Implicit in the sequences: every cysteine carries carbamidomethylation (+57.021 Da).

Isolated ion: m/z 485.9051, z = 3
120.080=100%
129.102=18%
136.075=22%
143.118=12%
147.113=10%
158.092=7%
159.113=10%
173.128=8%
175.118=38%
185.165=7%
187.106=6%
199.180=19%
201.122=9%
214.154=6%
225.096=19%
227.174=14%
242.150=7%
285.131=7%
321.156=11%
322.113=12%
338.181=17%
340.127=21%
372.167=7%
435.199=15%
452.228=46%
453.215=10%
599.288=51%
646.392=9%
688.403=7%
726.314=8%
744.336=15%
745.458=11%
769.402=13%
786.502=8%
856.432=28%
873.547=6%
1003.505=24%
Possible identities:
1) LDSHFSGLFNYR: near certain
Formula: C67H94N18O19
Calculated mass: 1454.6943 Da
Precursor error: -0.5 ppm
Intensity explained: 71%
Backbone bonds with an ion: 8 of 11
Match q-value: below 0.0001
Protein's organism: Rattus norvegicus
Observed mass: 1454.693 Da
Fragment ions: 120.080 imm. F; 599.288 y4; 452.228 y3; 175.118 y1; 856.432 y7; 1003.505 y8; 136.075 imm. Y; 340.127 internal-DSH; 338.181 y2; 744.336 b7; 435.199 b4-H2O; 769.402 y6; 322.113 internal-DSH-H2O; 321.156 y2-NH3; 453.215 b4; 201.122 a2; 726.314 b7-H2O; 158.092 y1-NH3; 372.167 internal-SHF

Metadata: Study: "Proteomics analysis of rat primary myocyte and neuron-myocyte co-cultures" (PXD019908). Organism of origin: Rattus norvegicus. Proteolysis: trypsin. For these measurements the instrument was Q Exactive.